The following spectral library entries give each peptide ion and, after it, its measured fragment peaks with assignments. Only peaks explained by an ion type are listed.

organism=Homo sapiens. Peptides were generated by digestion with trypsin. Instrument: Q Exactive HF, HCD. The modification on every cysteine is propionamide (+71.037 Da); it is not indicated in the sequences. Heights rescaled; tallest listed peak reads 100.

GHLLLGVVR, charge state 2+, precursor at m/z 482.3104
<pre>
72.081|25 = imm V
86.097|100 = imm L/I
110.072|15 = imm H
158.092|4 = y(1)-NH3
167.093|19 = a(2)
175.119|27 = y(1)
195.088|77 = b(2)
251.151|3 = int(HL)
257.160|5 = y(2)-NH3
290.162|4 = b(3)-H2O
308.172|32 = b(3)
421.257|7 = b(4)
430.277|15 = y(4)
453.797|4 = y(8)^2
543.362|22 = y(5)
656.446|37 = y(6)
769.530|42 = y(7)
</pre>
Posterior probability: 99%